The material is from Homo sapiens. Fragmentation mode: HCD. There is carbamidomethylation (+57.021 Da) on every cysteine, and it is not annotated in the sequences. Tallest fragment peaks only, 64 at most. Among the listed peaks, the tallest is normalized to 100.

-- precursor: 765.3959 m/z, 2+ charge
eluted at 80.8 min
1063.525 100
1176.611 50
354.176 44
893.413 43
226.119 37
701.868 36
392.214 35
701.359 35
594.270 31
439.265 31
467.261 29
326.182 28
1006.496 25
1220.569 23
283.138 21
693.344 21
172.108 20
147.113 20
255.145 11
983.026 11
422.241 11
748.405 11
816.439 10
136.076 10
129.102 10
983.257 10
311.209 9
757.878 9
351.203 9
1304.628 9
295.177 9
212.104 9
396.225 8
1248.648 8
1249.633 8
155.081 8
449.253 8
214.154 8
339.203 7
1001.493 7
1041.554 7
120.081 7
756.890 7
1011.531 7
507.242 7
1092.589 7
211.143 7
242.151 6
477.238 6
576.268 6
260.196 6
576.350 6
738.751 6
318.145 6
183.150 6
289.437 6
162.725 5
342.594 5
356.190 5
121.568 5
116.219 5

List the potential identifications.
AGPGALGLEAVSDSGTK 0.99

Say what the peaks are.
{"1063.525": "y(11)", "1176.611": "y(12)", "354.176": "b(5)", "893.413": "y(9)", "226.119": "b(3)", "392.214": "y(4)", "701.359": "y(15) 2+", "594.270": "y(6)", "439.265": "a(6)", "467.261": "b(6)", "326.182": "a(5)", "1006.496": "y(10)", "283.138": "b(4)", "693.344": "y(7)", "147.113": "y(1)", "255.145": "a(4)", "748.405": "b(9)-H2O", "129.102": "y(1)-H2O", "212.104": "GPG internal", "396.225": "PGALG internal", "155.081": "GP internal", "449.253": "b(6)-H2O", "339.203": "PGAL internal", "756.890": "precursor-NH3 2+", "507.242": "y(5)", "242.151": "GAL internal", "576.268": "y(6)-H2O"}